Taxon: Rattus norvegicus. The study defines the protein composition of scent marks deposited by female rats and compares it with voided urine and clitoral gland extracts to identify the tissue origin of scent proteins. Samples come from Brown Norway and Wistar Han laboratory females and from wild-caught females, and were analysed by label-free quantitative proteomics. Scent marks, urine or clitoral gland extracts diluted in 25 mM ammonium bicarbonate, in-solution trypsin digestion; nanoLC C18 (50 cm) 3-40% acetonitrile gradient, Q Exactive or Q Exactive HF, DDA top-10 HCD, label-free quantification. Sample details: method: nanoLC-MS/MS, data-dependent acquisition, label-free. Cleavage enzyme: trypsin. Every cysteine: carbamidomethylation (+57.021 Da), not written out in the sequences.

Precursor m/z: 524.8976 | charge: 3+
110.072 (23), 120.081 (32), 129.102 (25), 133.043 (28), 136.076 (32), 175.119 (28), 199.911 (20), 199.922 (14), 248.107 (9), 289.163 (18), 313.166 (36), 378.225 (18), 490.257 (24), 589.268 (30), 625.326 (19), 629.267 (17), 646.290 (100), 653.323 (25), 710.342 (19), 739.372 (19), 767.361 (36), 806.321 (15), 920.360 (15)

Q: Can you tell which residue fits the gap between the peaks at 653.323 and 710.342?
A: The residue matching the gap of 57.019 is glycine (G), residue mass 57.021.

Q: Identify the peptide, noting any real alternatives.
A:
- RFWYGGCGGNENR - high

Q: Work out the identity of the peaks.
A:
* 120.081 = imm(F)
* 133.043 = imm(C(cam))
* 136.076 = imm(Y)
* 175.119 = y1
* 289.163 = y2
* 490.257 = b3
* 589.268 = y5
* 625.326 = a4
* 629.267 = y6-NH3
* 646.290 = y6
* 653.323 = b4
* 710.342 = b5
* 739.372 = a6
* 767.361 = b6
* 806.321 = y7
* 920.360 = y9

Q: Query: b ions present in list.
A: b3, b4, b5 and b6.

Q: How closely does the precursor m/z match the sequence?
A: The theoretical m/z is 524.8969, which gives an error of +1.4 ppm.

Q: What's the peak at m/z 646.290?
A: m/z 646.290, ion y6, the last 6 residues (GGNENR), charge 1+.